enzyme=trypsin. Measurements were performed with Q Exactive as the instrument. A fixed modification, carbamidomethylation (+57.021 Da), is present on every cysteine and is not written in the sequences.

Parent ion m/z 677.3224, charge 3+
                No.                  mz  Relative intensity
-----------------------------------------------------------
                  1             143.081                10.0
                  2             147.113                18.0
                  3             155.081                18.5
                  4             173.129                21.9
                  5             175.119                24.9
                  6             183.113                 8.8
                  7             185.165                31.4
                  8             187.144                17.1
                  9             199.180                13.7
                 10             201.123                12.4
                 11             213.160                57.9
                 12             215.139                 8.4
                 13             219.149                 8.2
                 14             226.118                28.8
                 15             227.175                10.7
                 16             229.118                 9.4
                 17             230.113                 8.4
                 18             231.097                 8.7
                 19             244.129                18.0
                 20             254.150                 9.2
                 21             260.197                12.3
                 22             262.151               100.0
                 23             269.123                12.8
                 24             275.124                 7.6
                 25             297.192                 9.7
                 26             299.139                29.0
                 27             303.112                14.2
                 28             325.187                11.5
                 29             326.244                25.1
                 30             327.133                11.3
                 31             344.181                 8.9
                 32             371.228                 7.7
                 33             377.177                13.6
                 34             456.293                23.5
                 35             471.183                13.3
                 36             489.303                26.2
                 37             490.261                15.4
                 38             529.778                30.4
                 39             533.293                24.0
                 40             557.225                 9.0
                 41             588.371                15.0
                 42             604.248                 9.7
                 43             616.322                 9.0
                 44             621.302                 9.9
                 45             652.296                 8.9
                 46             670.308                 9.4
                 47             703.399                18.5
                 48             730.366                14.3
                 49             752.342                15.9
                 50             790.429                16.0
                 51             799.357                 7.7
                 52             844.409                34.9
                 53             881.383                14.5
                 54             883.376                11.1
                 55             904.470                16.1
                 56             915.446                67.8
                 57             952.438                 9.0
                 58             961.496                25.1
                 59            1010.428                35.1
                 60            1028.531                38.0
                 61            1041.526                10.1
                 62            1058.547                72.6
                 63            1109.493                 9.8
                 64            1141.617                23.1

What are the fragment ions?
1058.547 y10
529.778 y10 2+
299.139 a2
226.118 int(APG)
489.303 y4
961.496 y9
703.399 y6
147.113 y1
904.470 y8
790.429 y7
588.371 y5
303.112 int(CAA)
471.183 int(PGNSD)
269.123 int(PGN)
260.197 y2
327.133 b2
1041.526 y10-NH3
670.308 b5
557.225 b4
652.296 b5-H2O
344.181 int(TEL)
371.228 y3-NH3

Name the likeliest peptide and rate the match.
YYTELCAAPGNSDVTQLK, confident, 99%
Likely also present: LVILANNCPALR [z=2] - y1 175.119, b2 213.160, b3 326.244, y4 456.293, y5 616.322, y6 730.366, y7 844.409, y8 915.446, y9 1028.531, y10 1141.617